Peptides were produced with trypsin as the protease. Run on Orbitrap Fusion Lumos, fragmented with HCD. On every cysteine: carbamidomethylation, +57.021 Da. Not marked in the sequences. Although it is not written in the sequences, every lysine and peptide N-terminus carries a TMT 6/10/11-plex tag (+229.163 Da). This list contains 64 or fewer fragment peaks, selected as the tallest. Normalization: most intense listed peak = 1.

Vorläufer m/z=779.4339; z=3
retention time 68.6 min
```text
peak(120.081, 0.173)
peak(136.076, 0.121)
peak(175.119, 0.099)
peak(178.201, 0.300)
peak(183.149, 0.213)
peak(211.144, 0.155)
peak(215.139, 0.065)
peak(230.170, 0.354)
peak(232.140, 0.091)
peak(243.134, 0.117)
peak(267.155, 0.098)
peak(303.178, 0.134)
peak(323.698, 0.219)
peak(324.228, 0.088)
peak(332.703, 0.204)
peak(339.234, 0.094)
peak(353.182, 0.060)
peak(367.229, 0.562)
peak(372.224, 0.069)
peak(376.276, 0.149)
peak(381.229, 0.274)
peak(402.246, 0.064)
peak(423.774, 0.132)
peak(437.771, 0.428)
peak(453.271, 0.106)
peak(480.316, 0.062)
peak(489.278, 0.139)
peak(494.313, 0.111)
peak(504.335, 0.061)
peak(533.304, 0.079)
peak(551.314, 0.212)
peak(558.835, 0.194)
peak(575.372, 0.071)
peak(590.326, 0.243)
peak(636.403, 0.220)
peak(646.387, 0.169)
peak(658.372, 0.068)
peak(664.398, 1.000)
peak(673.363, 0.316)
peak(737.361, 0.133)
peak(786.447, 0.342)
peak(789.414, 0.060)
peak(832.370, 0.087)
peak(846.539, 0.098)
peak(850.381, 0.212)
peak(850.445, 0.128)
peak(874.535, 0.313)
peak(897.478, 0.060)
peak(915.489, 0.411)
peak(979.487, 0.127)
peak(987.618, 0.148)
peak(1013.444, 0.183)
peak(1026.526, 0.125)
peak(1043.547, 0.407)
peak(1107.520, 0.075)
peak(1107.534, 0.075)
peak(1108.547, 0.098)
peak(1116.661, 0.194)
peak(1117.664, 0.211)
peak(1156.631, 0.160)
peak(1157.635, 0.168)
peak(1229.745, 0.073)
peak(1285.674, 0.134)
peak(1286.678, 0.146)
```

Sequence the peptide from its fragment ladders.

The precursor is at m/z 779.4339, its charge is 3+, and its neutral mass is 2335.280 Da.

y-ion ladder, read starting at the C-terminus, from H2O plus a proton (19.018):
y1 175.119: +156.101 = R
y2 232.140: +57.021 = G
y3 303.178: +71.038 = A
y4 402.246: +99.068 = V
y5 489.278: +87.032 = S
y6 590.326: +101.048 = T
y7 737.361: +147.035 = M(+15.99)
y8 850.445: +113.084 = L/I
y9 979.487: +129.042 = E
Remaining mass between the last y ion and MH+: 1356.80 = an unresolved gap

b series, reading in from the N-terminus, initial value a proton (1.007):
b1 367.229: +366.222 = H with the terminal +229.16
b3 551.314: +184.085 = a gap, perhaps P + S
b4 664.398: +113.084 = L/I
b6 874.535: +210.137 = a gap, perhaps L/I + P
b7 987.618: +113.083 = L/I
b8 1116.661: +129.043 = E
b9 1229.745: +113.084 = L/I

The complement of y 979.487 lies 128.06 from b 1229.745: Q

Result: H[gap 184.085]L[gap 210.137]LELQELM[Oxidation]TSVAGR, incomplete where a mass is shown. Read L as L or I.

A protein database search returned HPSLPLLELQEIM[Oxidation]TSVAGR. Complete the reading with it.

- PS: calculated 184.085, observed 184.085
- PL: calculated 210.137, observed 210.137
The peptide's calculated mass is 2335.277 Da.

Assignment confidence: near certain
Assigned peaks:
  175.12 y1
  232.14 y2
  303.18 y3
  402.25 y4
  489.28 y5
  590.33 y6
  737.36 y7
  850.45 y8
  979.49 y9
  367.23 b1
  551.31 b3
  664.40 b4
  332.70 b4 2+
  381.23 b5 2+
  874.54 b6
  437.77 b6 2+
  987.62 b7
  494.31 b7 2+
  1116.66 b8
  558.84 b8 2+
  1229.75 b9
  673.36 y7-CH4SO
  786.45 y8-CH4SO
  915.49 y9-CH4SO
  1043.55 y10-CH4SO
  1156.63 y11-CH4SO
  1285.67 y12-CH4SO
  533.30 b3-H2O
  267.16 b3-H2O 2+
  646.39 b4-H2O
  323.70 b4-H2O 2+
  372.22 b5-H2O 2+
  339.23 a1
  636.40 a4
  846.54 a6
  183.15 internal LP-CO
  211.14 internal LP
  215.14 internal LE-CO
  243.13 internal LE
  324.23 internal LPL
  453.27 internal PLLE
  230.17 intact tag
  1117.66 b8 M+1
  1157.64 y11-CH4SO M+1
  1286.68 y12-CH4SO M+1